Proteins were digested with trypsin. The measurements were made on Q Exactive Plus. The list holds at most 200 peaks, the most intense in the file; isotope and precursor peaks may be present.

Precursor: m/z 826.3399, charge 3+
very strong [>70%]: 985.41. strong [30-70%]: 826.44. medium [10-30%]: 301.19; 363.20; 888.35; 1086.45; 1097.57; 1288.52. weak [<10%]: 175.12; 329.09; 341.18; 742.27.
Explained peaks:
ion	m/z
y1 +R	175.12
y3 +ST	363.20
y7	888.35
y8 +P	985.41
y9 +T	1086.45
y11 +SD	1288.52
b4-H2O	341.18
Hits: {"GSITC[Carbamidomethyl]TYYGWSDTPSC[Carbamidomethyl]YDSTR": "good"}
PTMs: carbamidomethylation on C5 and carbamidomethylation on C16
Elemental formula: C105H149N27O39S2
Calculated monoisotopic mass: 2475.9947 Da
Precursor mass error: +1.3 ppm
Backbone bonds with an ion: 6 of 20
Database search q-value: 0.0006
Measured neutral mass: 2475.998 Da
Order not shown by the fragments: G1-W10, S11-D12, S15-D18, S19-T20